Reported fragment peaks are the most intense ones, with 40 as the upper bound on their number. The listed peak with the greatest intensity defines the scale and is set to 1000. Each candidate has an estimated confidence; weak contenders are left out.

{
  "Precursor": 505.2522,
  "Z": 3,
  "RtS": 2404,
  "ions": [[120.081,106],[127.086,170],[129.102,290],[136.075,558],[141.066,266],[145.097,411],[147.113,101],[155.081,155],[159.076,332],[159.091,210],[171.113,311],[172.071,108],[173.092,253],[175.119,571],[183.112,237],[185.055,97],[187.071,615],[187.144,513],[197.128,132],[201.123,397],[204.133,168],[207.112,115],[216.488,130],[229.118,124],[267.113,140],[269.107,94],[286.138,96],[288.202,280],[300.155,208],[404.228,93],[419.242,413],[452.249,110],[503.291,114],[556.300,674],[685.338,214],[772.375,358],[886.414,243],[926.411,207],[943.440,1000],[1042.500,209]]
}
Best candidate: ATIGEVGNSEHMLR
Estimated probability: 99%
Close rivals: n/a
Molecular formula: C62H104N20O22S
Calculated mass: 1512.7355 Da
Cleavages seen: 10 of 13
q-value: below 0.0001
Protein: Large ribosomal subunit protein uL2 (rplB, B4F1I7)
Order not shown by the fragments: A1-T2, I3-E5
Interpreted peaks: 943.440 [y8], 556.300 [y4], 187.071 [GE internal], 175.119 [y1], 419.242 [y3], 145.097 [a2], 201.123 [EV-CO internal], 772.375 [y6], 159.076 [GE-CO internal], 171.113 [IG internal], 288.202 [y2], 173.092 [b2], 886.414 [y7], 685.338 [y5], 1042.500 [y9], 300.155 [IGE internal], 926.411 [y8-NH3], 155.081 [b2-H2O], 229.118 [EV internal], 172.071 [GN internal], 286.138 [GEV internal], 269.107 [HM internal]

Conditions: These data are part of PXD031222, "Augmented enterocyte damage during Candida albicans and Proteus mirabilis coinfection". Species in the dataset: Candida albicans and Proteus mirabilis HI4320. Conditions of this sample: strain: HI4320; medium: KBM cell culture medium; treatment: none (unconditioned medium); time: 5 h. The peptides result from digestion with trypsin. Instrument: Q Exactive HF.